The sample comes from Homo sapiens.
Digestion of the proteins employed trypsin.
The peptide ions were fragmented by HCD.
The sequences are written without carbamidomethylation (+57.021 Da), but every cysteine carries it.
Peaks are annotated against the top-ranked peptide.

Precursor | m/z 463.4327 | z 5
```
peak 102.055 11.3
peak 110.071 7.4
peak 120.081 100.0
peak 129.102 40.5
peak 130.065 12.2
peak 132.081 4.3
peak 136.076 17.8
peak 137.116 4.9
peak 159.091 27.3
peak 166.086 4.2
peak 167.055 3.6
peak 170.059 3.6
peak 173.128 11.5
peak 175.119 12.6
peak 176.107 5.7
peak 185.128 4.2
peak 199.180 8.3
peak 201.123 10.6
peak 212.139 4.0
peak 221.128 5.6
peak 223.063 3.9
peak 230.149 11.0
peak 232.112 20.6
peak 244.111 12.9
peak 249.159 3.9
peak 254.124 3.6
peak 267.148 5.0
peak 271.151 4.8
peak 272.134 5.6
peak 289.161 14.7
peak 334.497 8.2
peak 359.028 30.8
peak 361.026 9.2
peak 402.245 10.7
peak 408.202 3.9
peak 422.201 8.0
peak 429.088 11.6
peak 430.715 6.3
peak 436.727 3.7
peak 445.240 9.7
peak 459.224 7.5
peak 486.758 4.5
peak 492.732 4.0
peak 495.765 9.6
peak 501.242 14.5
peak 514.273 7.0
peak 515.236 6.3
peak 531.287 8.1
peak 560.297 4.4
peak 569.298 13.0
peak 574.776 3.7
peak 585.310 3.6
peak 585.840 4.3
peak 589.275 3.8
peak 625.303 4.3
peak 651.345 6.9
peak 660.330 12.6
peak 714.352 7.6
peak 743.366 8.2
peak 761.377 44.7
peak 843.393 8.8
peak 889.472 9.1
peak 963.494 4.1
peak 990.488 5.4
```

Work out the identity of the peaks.
y1 +R 175.119, y2 +N 289.161, y3 +L 402.245, y4 +E 531.287, y5 +E 660.330, y6 +T 761.377, y7 +K 889.472, y7++ 445.240, y8++ +T 495.765, y9++ +F 569.298, b2 +NR 271.151, b4 +KD 514.273, b5 +A 585.310, b6 +E 714.352, b7 +E 843.393, b7++ 422.201, b8++ +W 515.236, y2-NH3 272.134, y6-H2O 743.366, y7-NH3++ 436.727, y8-H2O++ 486.758, y9-H2O++ 560.297, b2-NH3 254.124, internal-TK-H2O 212.139, internal-TK 230.149, E immonium 102.055, F immonium 120.081, W immonium 159.091

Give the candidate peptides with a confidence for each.
1. NRKDAEEWFFTKTEELNR (0.99)